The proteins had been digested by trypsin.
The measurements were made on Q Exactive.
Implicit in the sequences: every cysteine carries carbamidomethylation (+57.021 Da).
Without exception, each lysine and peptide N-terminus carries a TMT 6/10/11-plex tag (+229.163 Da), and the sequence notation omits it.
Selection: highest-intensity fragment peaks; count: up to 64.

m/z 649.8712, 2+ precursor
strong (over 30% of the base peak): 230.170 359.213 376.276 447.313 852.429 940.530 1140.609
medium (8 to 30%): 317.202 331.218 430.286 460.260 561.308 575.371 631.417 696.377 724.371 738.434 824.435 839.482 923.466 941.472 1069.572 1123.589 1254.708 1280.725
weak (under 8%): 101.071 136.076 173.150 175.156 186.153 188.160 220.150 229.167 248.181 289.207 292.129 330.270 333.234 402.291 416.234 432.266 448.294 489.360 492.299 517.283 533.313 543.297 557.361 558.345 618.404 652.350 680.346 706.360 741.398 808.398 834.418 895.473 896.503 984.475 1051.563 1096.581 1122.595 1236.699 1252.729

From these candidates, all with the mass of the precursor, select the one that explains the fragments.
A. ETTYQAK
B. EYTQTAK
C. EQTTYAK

ETTYQAK, choice A. Matched fragment ions of the b and y series: 12 for A, 6 for B and 6 for C.

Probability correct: 99%
Peak labels: 230.170 = intact tag; 376.276 = y1+; 852.429 = b5+; 359.213 = b1+; 447.313 = y2+; 940.530 = y6+; 561.308 = b3+; 575.371 = y3+; 738.434 = y4+; 724.371 = b4+; 331.218 = a1+; 460.260 = b2+; 839.482 = y5+; 923.466 = b6+; 824.435 = a5+; 696.377 = a4+; 430.286 = y2-NH3+; 432.266 = a2+; 543.297 = b3-H2O+; 558.345 = y3-NH3+; 533.313 = a3+; 706.360 = b4-H2O+; 136.076 = Y immonium; 895.473 = a6+; 292.129 = internal YQ; 557.361 = y3-H2O+; 834.418 = b5-H2O+; 101.071 = Q immonium